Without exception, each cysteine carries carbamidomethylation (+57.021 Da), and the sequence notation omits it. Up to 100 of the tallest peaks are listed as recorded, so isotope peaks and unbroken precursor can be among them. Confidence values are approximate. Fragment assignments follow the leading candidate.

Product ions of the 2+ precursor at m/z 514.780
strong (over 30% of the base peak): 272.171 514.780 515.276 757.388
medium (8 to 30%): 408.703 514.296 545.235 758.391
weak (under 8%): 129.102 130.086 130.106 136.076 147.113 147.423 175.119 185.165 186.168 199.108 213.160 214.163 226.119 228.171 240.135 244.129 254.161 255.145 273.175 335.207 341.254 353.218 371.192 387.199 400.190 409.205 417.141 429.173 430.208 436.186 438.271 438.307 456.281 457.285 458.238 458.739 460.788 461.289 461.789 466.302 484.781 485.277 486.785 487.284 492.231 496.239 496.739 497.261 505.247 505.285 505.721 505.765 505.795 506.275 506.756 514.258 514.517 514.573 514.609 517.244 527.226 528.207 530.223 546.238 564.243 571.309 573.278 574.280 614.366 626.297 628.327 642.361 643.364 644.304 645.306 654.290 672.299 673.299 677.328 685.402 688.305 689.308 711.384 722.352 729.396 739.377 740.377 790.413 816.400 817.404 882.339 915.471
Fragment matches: 272.17 = y2, 757.39 = b6, 514.78 = precursor²⁺, 758.39 = b6 M+1, 545.24 = KDWD internal, 408.70 = y6²⁺, 273.18 = y2 M+1, 816.40 = y6, 688.31 = y5, 185.17 = a2, 456.28 = b4, 409.21 = y6²⁺ M+1, 817.40 = y6 M+1, 546.24 = KDWD internal M+1, 213.16 = b2, 573.28 = y4, 458.24 = y7²⁺, 689.31 = y5 M+1, 642.36 = b5, 175.12 = y1, 739.38 = b6-H2O, 341.25 = b3, 458.74 = y7²⁺ M+1, 254.16 = y2-H2O, 228.17 = VK internal, 457.29 = b4 M+1, 729.40 = a6, 255.15 = y2-NH3, 574.28 = y4 M+1, 417.14 = DWD internal, 740.38 = b6-H2O M+1, 915.47 = y7, 244.13 = KD internal, 186.17 = a2 M+1, 438.27 = b4-H2O, 387.20 = y3, 214.16 = b2 M+1, 643.36 = b5 M+1, 614.37 = a5, 400.19 = y6-NH3²⁺, 430.21 = KDW internal
Candidate: LVKDWDPR, 0.99
Mods: none; Molecular formula: C47H73N13O13; Monoisotopic mass: 1027.5451 Da; Explained intensity: 80%; Cleavages seen: 7 of 7; Residues whose order the peaks leave open: none

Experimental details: Sample details: run type: standard. Tandem mass spectra were obtained by HCD. Source: synthetic peptides.